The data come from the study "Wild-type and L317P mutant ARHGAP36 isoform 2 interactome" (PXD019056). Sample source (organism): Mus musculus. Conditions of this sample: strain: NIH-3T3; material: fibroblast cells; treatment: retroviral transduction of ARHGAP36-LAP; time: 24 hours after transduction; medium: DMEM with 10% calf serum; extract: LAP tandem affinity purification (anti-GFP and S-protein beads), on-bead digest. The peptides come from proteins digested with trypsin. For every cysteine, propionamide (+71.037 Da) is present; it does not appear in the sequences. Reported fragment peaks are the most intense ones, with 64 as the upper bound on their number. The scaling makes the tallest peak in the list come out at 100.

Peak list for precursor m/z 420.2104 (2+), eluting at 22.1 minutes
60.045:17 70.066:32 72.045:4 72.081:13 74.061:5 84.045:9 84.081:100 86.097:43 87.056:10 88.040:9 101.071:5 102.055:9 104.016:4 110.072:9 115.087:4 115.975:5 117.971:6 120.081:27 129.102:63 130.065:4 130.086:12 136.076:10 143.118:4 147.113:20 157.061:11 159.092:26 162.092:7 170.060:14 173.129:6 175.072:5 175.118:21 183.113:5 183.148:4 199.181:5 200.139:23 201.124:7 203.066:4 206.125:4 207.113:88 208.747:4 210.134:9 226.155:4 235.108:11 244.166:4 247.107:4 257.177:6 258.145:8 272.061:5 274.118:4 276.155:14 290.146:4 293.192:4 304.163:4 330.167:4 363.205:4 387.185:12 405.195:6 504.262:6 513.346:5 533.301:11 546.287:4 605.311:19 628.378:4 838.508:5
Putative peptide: SFTVEEK (95%)
Modified residues: none
Chemical formula: C37H58N8O14
Calculated monoisotopic mass: 838.4072 Da
Error: -1.2 ppm
Share of listed intensity explained: 54%
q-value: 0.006
Protein: Interleukin-1 receptor-like 1 (Il1rl1, P14719)
Location: 205-211
Residues whose order the peaks leave open: S1-F2
Fragment annotation:
60.045 17 a1
70.066 32 ?
72.045 4 ?
72.081 13 imm V
74.061 5 imm T
84.045 9 imm E-H2O
84.081 100 imm K-NH3
86.097 43 ?
87.056 10 ?
88.040 9 ?
101.071 5 ?
102.055 9 imm E
104.016 4 ?
110.072 9 ?
115.087 4 ?
115.975 5 ?
117.971 6 ?
120.081 27 imm F
129.102 63 y1-H2O
130.065 4 ?
130.086 12 y1-NH3
136.076 10 ?
143.118 4 ?
147.113 20 y1
157.061 11 ?
159.092 26 ?
162.092 7 ?
170.060 14 ?
173.129 6 ?
175.072 5 ?
175.118 21 ?
183.113 5 ?
183.148 4 ?
199.181 5 ?
200.139 23 ?
201.124 7 ?
203.066 4 ?
206.125 4 ?
207.113 88 a2
208.747 4 ?
210.134 9 ?
226.155 4 ?
235.108 11 b2
244.166 4 ?
247.107 4 ?
257.177 6 ?
258.145 8 y2-H2O
272.061 5 ?
274.118 4 ?
276.155 14 y2
290.146 4 ?
293.192 4 ?
304.163 4 ?
330.167 4 int TVE
363.205 4 ?
387.185 12 y3-H2O
405.195 6 y3
504.262 6 y4
513.346 5 ?
533.301 11 ?
546.287 4 ?
605.311 19 y5
628.378 4 ?
838.508 5 ?